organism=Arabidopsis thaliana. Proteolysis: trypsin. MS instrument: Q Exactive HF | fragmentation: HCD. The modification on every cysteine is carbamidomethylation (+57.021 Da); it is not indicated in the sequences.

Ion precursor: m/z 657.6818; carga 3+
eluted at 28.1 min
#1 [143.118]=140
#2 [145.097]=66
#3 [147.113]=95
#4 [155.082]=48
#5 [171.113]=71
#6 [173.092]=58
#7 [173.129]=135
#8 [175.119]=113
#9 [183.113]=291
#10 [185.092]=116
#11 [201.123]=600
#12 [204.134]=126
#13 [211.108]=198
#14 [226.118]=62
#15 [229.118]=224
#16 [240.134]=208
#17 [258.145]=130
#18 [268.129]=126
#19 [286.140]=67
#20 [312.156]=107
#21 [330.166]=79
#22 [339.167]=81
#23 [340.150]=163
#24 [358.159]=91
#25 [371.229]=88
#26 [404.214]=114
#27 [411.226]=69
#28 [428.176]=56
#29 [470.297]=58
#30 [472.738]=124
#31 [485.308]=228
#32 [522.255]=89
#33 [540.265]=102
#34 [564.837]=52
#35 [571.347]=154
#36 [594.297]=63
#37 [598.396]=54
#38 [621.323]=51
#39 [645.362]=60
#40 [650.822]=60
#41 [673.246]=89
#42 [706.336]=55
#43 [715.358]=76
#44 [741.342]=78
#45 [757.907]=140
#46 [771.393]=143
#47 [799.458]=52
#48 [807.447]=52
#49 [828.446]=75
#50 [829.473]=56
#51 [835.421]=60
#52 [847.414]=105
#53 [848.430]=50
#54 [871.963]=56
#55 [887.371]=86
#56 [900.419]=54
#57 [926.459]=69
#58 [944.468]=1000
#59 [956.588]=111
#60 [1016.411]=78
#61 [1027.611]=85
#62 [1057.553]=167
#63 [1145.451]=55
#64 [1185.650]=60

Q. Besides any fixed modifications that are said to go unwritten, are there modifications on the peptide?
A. No modifications to list.

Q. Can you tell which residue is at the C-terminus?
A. Lysine, written K.

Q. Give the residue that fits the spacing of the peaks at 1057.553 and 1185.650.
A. Difference 128.097, in line with lysine (K) (residue mass 128.095).

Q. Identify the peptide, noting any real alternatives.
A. EVEVTVEKIPSDQIAEGK (almost certain, 99%)

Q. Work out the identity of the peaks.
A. 944.468 y9, 201.123 a2, 229.118 b2, 240.134 internal EK-H2O, 211.108 b2-H2O, 1057.553 y10, 340.150 b3-H2O, 757.907 y14²⁺, 258.145 internal EK, 204.134 y2, 472.738 y9²⁺, 185.092 internal PS, 404.214 y4, 847.414 y8, 540.265 b5-H2O, 147.113 y1, 358.159 b3, 371.229 internal EKI, 330.166 a3, 926.459 y9-H2O, 1185.650 y11, 645.362 y6, 470.297 internal VEKI, 871.963 y16²⁺, 428.176 internal PSDQ, 807.447 y15²⁺

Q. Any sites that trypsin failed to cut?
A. Number missed: 1, directly after K8.

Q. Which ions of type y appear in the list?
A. y1, y2, y4, y6, y8, y9, y10, y11, y14, y15 and y16.